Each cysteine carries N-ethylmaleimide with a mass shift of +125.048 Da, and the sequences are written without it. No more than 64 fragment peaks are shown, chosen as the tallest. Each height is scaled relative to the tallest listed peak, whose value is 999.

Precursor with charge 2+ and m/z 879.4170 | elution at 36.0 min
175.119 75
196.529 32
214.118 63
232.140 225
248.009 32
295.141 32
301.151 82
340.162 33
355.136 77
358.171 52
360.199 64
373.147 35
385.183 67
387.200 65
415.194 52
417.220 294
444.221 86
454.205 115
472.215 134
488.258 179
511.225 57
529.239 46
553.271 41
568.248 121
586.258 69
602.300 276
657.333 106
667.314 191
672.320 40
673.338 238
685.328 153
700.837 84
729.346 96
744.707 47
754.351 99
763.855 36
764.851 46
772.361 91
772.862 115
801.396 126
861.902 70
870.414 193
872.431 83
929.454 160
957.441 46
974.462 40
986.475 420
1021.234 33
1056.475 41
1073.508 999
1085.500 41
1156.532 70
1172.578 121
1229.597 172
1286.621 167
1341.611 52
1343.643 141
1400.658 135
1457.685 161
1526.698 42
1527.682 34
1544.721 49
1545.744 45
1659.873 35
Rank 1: GGVSGGGGGVSGGAQANAGQGR (99%)
Molecular formula: C67H112N28O28; Order taken from the database: G1-V3
Peak identities: 175.119 (y1), 232.140 (y2), 360.199 (y3), 417.220 (y4), 488.258 (y5), 602.300 (y6), 673.338 (y7), 801.396 (y8), 872.431 (y9), 929.454 (y10), 986.475 (y11), 1073.508 (y12), 1172.578 (y13), 1229.597 (y14), 1286.621 (y15), 1343.643 (y16), 672.320 (y16 2+), 1400.658 (y17), 700.837 (y17 2+), 1457.685 (y18), 729.346 (y18 2+), 1544.721 (y19), 772.862 (y19 2+), 214.118 (b3), 301.151 (b4), 358.171 (b5), 415.194 (b6), 472.215 (b7), 529.239 (b8), 586.258 (b9), 685.328 (b10), 772.361 (b11), 957.441 (b14), 1085.500 (b15), 1156.532 (b16), 1341.611 (b18), 1526.698 (b20), 1056.475 (y12-NH3), 1527.682 (y19-NH3), 763.855 (y19-H2O 2+), 340.162 (b5-H2O), 454.205 (b7-H2O), 511.225 (b8-H2O), 568.248 (b9-H2O), 667.314 (b10-H2O), 754.351 (b11-H2O), 387.200 (a6), 444.221 (a7), 657.333 (a10), 870.414 (parent-H2O 2+), 385.183 (internal-AQAN)

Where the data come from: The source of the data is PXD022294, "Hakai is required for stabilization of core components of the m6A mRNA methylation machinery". Species sampled: Drosophila melanogaster. Recorded for this sample: strain: S2R+; material: cells; genotype: control knockdown (lacZ dsRNA). The protease here was trypsin. The peptide ions were fragmented by HCD; the mass spectrometer was Q Exactive Plus.